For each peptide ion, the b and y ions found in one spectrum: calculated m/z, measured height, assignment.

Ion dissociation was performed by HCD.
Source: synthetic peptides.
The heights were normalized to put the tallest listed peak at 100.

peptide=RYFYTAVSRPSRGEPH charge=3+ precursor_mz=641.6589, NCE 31
[
156.077	100 [y_1]
253.130	69 [y_2]
390.193	8 [y_7(2+)]
439.194	5 [y_4]
511.760	4 [y_9(2+)]
572.799	34 [b_9(2+)]
621.325	12 [b_10(2+)]
630.303	45 [b_4]
647.337	6 [y_12(2+)]
664.841	3 [b_11(2+)]
728.868	7 [y_13(2+)]
731.351	8 [b_5]
742.891	6 [b_12(2+)]
771.402	6 [b_13(2+)]
779.379	33 [y_7]
802.388	34 [b_6]
802.402	34 [y_14(2+)]
835.924	11 [b_14(2+)]
883.934	23 [y_15(2+)]
884.450	32 [b_15(2+)]
901.457	5 [b_7]
988.489	3 [b_8]
]

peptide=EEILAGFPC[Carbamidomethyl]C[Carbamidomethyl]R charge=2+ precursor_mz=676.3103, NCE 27
[
175.119	7 [y_1]
259.092	51 [b_2]
372.177	38 [b_3]
485.261	7 [b_4]
547.268	3 [y_9(2+)]
556.298	6 [b_5]
592.233	62 [y_4]
613.319	4 [b_6]
739.301	15 [y_5]
760.388	4 [b_7]
796.323	100 [y_6]
867.360	78 [y_7]
980.444	44 [y_8]
1093.528	9 [y_9]
]

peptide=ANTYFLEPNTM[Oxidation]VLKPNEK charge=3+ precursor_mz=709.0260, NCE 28
[
147.113	2 [y_1]
186.087	24 [b_2]
287.135	25 [b_3]
390.198	6 [y_3]
450.198	2 [b_4]
487.251	32 [y_4]
595.316	2 [y_10(2+)]
597.267	2 [b_5]
615.346	10 [y_5]
643.842	100 [y_11(2+)]
708.364	47 [y_12(2+)]
728.430	6 [y_6]
764.906	45 [y_13(2+)]
827.499	4 [y_7]
838.440	71 [y_14(2+)]
919.971	29 [y_15(2+)]
970.495	15 [y_16(2+)]
1075.582	4 [y_9]
1286.677	19 [y_11]
]

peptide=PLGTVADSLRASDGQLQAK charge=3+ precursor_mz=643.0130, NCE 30
[
147.113	31 [y_1]
211.144	38 [b_2]
218.150	10 [y_2]
268.166	12 [b_3]
369.213	6 [b_4]
637.347	23 [y_12(2+)]
644.373	10 [y_6]
694.860	8 [y_13(2+)]
730.379	26 [y_14(2+)]
734.873	7 [b_15(2+)]
779.913	17 [y_15(2+)]
830.437	10 [y_16(2+)]
846.432	7 [y_8]
858.947	100 [y_17(2+)]
915.489	39 [y_18(2+)]
1073.570	7 [y_10]
]

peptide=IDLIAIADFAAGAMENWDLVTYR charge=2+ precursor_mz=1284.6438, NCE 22
[
175.119	29 [y_1]
338.182	15 [y_2]
342.202	12 [b_3]
439.230	58 [y_3]
455.286	9 [b_4]
526.324	38 [b_5]
538.298	20 [y_4]
639.408	17 [b_6]
651.382	18 [y_5]
699.330	11 [y_11(2+)]
710.445	12 [b_7]
766.409	20 [y_6]
825.472	10 [b_8]
952.489	10 [y_7]
972.540	25 [b_9]
1043.577	24 [b_10]
1057.504	9 [y_19(2+)]
1066.532	14 [y_8]
1114.614	39 [b_11]
1171.636	17 [b_12]
1195.574	26 [y_9]
1242.673	21 [b_13]
1326.615	51 [y_10]
1397.652	18 [y_11]
1454.673	100 [y_12]
1525.710	66 [y_13]
1596.748	39 [y_14]
1858.843	23 [y_16]
1929.880	29 [y_17]
]

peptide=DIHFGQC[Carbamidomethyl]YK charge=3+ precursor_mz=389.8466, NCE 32
[
147.113	100 [y_1]
229.118	7 [b_2]
235.607	5 [y_3(2+)]
310.176	50 [y_2]
366.177	44 [b_3]
470.207	78 [y_3]
470.211	78 [y_7(2+)]
513.246	9 [b_4]
570.267	8 [b_5]
655.287	17 [y_5]
698.326	3 [b_6]
802.355	17 [y_6]
]

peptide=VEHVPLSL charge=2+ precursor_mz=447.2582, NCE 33
[
110.071	8 [imm. H]
132.102	50 [y_1]
219.134	47 [y_2]
229.118	2 [b_2]
233.126	1 [b_4(2+)]
281.653	5 [b_5(2+)]
366.177	100 [b_3]
381.711	1 [b_7(2+)]
429.271	2 [y_4]
465.246	65 [b_4]
562.298	13 [b_5]
675.382	19 [b_6]
762.414	6 [b_7]
]

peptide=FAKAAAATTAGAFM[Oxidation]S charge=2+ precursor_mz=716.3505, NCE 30
[
219.113	7 [b_2]
253.085	100 [y_2]
347.208	7 [b_3]
400.154	54 [y_3]
417.229	3 [b_9(2+)]
418.245	18 [b_4]
452.748	5 [b_10(2+)]
471.191	6 [y_4]
481.259	41 [b_11(2+)]
489.282	22 [b_5]
516.777	18 [b_12(2+)]
528.212	11 [y_5]
560.319	23 [b_6]
590.311	6 [b_13(2+)]
599.249	13 [y_6]
631.356	28 [b_7]
663.829	2 [b_14(2+)]
700.297	7 [y_7]
732.404	12 [b_8]
801.345	5 [y_8]
833.452	9 [b_9]
904.489	12 [b_10]
961.510	19 [b_11]
1032.547	42 [b_12]
1179.616	17 [b_13]
1213.588	2 [y_13]
]

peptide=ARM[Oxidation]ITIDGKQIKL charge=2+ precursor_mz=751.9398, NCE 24
[
228.146	4 [b_2]
260.197	31 [y_2]
373.281	7 [y_3]
501.340	5 [y_4]
565.803	19 [b_10(2+)]
622.345	44 [b_11(2+)]
686.392	100 [b_12(2+)]
817.424	35 [b_7]
1002.540	14 [b_9]
1130.599	9 [b_10]
1243.683	22 [b_11]
]

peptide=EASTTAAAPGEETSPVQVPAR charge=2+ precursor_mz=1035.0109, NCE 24
[
175.119	2 [y_1]
246.156	1 [y_2]
343.209	25 [y_3]
442.277	6 [y_4]
490.214	2 [b_5]
561.251	4 [b_6]
570.336	3 [y_5]
632.289	12 [b_7]
683.852	7 [y_13(2+)]
703.326	16 [b_8]
719.370	3 [y_14(2+)]
766.457	8 [y_7]
790.407	1 [y_16(2+)]
800.378	1 [b_9]
840.931	1 [y_17(2+)]
853.489	3 [y_8]
857.400	1 [b_10]
954.537	4 [y_9]
986.443	1 [b_11]
1083.579	5 [y_10]
1115.485	1 [b_12]
1212.622	2 [y_11]
1269.643	4 [y_12]
1303.565	2 [b_14]
1366.696	100 [y_13]
1437.733	21 [y_14]
1508.770	11 [y_15]
1579.807	4 [y_16]
1627.745	1 [b_17]
1726.813	3 [b_18]
]

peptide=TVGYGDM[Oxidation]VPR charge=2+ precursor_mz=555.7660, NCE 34
[
175.119	23 [y_1]
201.123	43 [b_2]
258.145	23 [b_3]
272.172	37 [y_2]
371.240	4 [y_3]
427.197	8 [y_7(2+)]
518.276	14 [y_4]
633.302	8 [y_5]
690.324	42 [y_6]
853.387	15 [y_7]
910.409	100 [y_8]
]

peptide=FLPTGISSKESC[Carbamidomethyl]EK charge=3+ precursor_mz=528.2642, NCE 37
[
147.113	29 [y_1]
261.160	22 [b_2]
276.155	8 [y_2]
390.681	4 [y_6(2+)]
434.197	3 [y_7(2+)]
436.186	11 [y_3]
477.713	27 [y_8(2+)]
523.218	46 [y_4]
534.255	9 [y_9(2+)]
562.766	37 [y_10(2+)]
613.290	58 [y_11(2+)]
652.261	51 [y_5]
661.816	40 [y_12(2+)]
780.356	26 [y_6]
867.388	36 [y_7]
954.420	100 [y_8]
1067.504	8 [y_9]
1124.525	38 [y_10]
1225.573	25 [y_11]
]

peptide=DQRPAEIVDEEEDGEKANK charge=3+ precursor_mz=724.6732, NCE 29
[
147.113	16 [y_1]
230.648	1 [y_4(2+)]
244.093	5 [b_2]
261.156	14 [y_2]
323.680	18 [y_6(2+)]
332.193	19 [y_3]
349.167	20 [b_6(2+)]
381.193	12 [y_7(2+)]
400.194	18 [b_3]
405.709	20 [b_7(2+)]
445.714	15 [y_8(2+)]
455.243	11 [b_8(2+)]
460.288	18 [y_4]
497.247	1 [b_4]
510.236	13 [y_9(2+)]
512.757	17 [b_9(2+)]
568.284	7 [b_5]
574.757	13 [y_10(2+)]
577.278	9 [b_10(2+)]
589.330	4 [y_5]
632.270	19 [y_11(2+)]
641.799	4 [b_11(2+)]
646.352	34 [y_6]
681.805	11 [y_12(2+)]
697.326	100 [b_6]
706.320	3 [b_12(2+)]
738.347	2 [y_13(2+)]
761.379	38 [y_7]
763.834	1 [b_13(2+)]
810.410	92 [b_7]
886.913	5 [y_16(2+)]
890.421	35 [y_8]
909.479	44 [b_8]
956.432	8 [b_17(2+)]
964.963	2 [y_17(2+)]
1013.453	6 [b_18(2+)]
1019.464	19 [y_9]
1024.506	29 [b_9]
1148.507	10 [y_10]
1153.548	13 [b_10]
1263.534	20 [y_11]
1282.591	5 [b_11]
1362.602	2 [y_12]
]

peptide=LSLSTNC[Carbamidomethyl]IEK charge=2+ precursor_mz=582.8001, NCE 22
[
147.113	9 [y_1]
201.123	63 [b_2]
276.155	9 [y_2]
314.207	9 [b_3]
382.684	1 [y_6(2+)]
389.239	3 [y_3]
401.239	13 [b_4]
426.200	1 [y_7(2+)]
482.742	90 [y_8(2+)]
502.287	2 [b_5]
526.258	18 [y_9(2+)]
549.270	5 [y_4]
616.330	1 [b_6]
663.313	17 [y_5]
764.361	36 [y_6]
776.361	1 [b_7]
851.393	100 [y_7]
889.445	1 [b_8]
964.477	58 [y_8]
1018.487	3 [b_9]
1051.509	29 [y_9]
]